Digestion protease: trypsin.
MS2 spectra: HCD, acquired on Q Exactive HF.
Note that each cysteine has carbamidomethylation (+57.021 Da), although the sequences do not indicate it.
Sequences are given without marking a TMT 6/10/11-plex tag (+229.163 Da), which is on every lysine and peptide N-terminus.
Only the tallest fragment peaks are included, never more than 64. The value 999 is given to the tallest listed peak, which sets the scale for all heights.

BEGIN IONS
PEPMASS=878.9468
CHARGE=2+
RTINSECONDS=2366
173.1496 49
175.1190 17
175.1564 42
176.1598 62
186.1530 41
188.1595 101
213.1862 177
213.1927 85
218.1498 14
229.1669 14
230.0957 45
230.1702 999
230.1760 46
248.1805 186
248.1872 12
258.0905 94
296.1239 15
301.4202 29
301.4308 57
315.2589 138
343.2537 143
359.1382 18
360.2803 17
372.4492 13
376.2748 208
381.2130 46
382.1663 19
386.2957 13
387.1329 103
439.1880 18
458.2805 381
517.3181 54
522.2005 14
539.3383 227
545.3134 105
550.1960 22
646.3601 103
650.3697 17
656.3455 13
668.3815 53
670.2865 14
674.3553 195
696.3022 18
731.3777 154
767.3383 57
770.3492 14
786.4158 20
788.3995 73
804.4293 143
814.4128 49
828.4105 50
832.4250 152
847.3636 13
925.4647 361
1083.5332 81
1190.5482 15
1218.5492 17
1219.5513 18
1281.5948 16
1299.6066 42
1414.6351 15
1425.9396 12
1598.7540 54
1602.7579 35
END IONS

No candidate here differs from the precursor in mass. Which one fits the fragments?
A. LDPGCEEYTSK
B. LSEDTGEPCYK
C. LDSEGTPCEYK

C: LDSEGTPCEYK.

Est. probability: 99%
Matched peaks:
y1	376.27
y2	539.34
y3	668.38
y4	828.41
y5	925.46
y7	1083.53
y9	1299.61
y10	1414.64
b1	343.25
b2	458.28
b3	545.31
b4	674.36
b5	731.38
b6	832.43
b9	1218.55
y3-H2O	650.37
y9-H2O	1281.59
b4-H2O	656.35
b6-H2O	814.41
a1	315.26
a3	517.32
a4	646.36
a6	804.43
a9	1190.55
int(PC-CO)	230.10
int(PC)	258.09
int(TPC)	359.14
int(PCE)	387.13
int(PCEY)	550.20
whole tag	230.17
b9 isotope	1219.55